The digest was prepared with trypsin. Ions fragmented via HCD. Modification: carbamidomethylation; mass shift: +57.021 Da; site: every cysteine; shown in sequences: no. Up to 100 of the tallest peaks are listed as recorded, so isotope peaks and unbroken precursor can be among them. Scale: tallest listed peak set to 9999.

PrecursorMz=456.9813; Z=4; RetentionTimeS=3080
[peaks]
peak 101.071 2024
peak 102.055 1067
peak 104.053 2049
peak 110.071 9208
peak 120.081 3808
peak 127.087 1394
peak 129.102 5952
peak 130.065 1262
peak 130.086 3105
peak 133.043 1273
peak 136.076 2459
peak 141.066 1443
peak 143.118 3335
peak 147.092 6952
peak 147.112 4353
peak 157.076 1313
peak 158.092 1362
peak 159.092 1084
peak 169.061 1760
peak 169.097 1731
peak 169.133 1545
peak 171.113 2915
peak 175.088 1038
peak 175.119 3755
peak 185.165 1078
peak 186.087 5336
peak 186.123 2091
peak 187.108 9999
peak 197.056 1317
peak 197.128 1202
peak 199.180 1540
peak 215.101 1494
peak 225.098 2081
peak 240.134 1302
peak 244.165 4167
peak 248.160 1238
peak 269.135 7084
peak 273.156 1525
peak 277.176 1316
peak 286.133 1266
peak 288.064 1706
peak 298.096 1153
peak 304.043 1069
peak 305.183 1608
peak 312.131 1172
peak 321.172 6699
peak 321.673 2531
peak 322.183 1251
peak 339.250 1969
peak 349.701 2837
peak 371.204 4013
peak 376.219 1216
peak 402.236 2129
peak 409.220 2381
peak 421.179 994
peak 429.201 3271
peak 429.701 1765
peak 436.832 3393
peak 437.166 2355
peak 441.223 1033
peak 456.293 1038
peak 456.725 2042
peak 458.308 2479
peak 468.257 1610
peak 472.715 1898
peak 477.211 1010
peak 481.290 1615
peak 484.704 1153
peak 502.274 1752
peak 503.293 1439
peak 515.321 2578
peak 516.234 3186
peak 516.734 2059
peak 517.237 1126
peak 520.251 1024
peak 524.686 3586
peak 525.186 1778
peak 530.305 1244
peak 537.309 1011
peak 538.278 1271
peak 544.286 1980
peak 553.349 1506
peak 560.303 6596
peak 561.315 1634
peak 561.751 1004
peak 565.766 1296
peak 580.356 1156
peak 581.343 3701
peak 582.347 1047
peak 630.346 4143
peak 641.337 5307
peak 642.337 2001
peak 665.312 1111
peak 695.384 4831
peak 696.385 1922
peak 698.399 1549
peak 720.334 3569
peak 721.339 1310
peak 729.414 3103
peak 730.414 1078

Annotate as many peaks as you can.
110.071 (immonium H); 129.102 (y1-H2O); 130.086 (y1-NH3); 133.043 (immonium C(cam)); 147.112 (y1); 187.108 (a2); 215.101 (b2); 248.160 (y2); 305.183 (y3); 312.131 (internal SSH); 371.204 (b3); 376.219 (y4); 429.201 (y8++); 429.701 (y8++ iso1); 468.257 (b4); 472.715 (y9++); 481.290 (internal RPIN); 516.234 (y10++); 516.734 (y10++ iso1); 517.237 (y10++ iso2); 544.286 (b10-H2O++); 553.349 (a5); 560.303 (y6); 565.766 (y11++); 581.343 (b5); 582.347 (b5 iso1); 695.384 (b6); 696.385 (b6 iso1); 720.334 (y7); 721.339 (y7 iso1)

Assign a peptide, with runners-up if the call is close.
  DVRPINVSSHCPSAGTK | 99%

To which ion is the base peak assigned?
The ion at m/z 187.108 is a2, corresponding to the first 2 residues (DV), charge 1+, minus CO.

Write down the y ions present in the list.
y1, y2, y3, y4, y6, y7, y8, y9, y10 and y11.